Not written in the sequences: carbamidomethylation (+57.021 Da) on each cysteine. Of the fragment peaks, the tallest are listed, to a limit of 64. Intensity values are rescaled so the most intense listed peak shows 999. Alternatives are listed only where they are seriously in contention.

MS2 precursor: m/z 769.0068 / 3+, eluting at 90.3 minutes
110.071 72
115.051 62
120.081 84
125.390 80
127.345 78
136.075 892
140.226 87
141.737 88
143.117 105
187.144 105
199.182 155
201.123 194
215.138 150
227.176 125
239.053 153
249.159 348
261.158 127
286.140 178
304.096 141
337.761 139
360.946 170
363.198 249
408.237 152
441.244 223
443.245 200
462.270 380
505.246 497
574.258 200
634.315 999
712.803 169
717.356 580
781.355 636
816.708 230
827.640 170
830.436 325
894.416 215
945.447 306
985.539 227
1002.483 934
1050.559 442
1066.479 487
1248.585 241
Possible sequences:
1) VTIEMPEEYM[+15.9949]GDIM[+15.9949]GDVTSR - 55%
2) VTIEM[+15.9949]PEEYMGDIM[+15.9949]GDVTSR - 30%
The fragments leave the site open.
Precursor neutral mass: 2303.999 Da
Peak annotations for the first candidate: {"136.075": "immonium Y", "201.123": "b2", "286.140": "int. GDI", "363.198": "y3", "443.245": "b4", "462.270": "y4", "634.315": "y6", "717.356": "y7-CH4SO", "781.355": "y7", "830.436": "y8-CH4SO", "1002.483": "y10-CH4SO", "1066.479": "y10"}

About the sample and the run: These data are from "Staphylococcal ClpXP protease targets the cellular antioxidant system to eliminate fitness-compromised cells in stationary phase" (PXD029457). The sample derives from Staphylococcus aureus. Enzymatic digestion was performed using trypsin. Acquisition was done on Orbitrap Fusion Lumos.